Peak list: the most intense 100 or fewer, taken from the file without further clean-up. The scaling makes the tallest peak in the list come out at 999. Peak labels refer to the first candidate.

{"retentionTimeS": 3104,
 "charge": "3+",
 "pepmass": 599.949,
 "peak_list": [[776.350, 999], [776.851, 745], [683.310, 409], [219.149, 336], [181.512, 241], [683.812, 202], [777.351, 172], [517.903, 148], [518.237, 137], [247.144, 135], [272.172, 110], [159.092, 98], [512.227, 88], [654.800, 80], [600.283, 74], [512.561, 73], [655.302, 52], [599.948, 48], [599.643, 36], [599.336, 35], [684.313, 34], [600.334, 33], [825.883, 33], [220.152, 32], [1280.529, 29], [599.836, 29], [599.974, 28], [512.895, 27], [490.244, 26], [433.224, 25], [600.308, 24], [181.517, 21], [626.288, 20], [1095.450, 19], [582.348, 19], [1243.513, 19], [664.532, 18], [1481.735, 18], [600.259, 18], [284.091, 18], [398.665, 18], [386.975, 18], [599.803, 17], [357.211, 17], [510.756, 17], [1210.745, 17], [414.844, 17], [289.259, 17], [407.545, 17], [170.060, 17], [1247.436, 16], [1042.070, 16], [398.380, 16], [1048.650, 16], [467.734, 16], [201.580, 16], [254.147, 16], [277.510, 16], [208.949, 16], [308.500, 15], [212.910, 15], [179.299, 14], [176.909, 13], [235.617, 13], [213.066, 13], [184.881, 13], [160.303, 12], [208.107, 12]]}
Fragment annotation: 272.172 is y2 | 510.756 is y8 2+ | 626.288 is y10 2+ | 654.800 is y11 2+ | 683.310 is y12 2+ | 776.350 is y13 2+ | 517.903 is y13 3+ | 825.883 is y14 2+ | 247.144 is b2 | 433.224 is b3 | 490.244 is b4 | 1095.450 is b10-H2O | 219.149 is a2 | 599.948 is p 3+ | 159.092 is Imm-W | 220.152 is a2 iso1 | 518.237 is y13 3+ iso1 | 600.283 is p 3+ iso1 | 655.302 is y11 2+ iso1 | 683.812 is y12 2+ iso1 | 684.313 is y12 2+ iso2 | 776.851 is y13 2+ iso1 | 777.351 is y13 2+ iso2
Rank 1: FVWGGAC(+57.02)MGFQREPR
Confidence: 0.99
Next best: n/a
Modified residues: carbamidomethylation on C7
Molecular formula: C80H116N24O20S2
Intensity explained: 77%
From protein: FAP133 (DIC5, H6UI23)
Residues: 318-332
Organism: Chlamydomonas reinhardtii
Observed mass: 1796.825 Da

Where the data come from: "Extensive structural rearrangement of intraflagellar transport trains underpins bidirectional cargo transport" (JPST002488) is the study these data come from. Origin (species): Chlamydomonas reinhardtii. Digest: trypsin. MS instrument: Orbitrap Eclipse.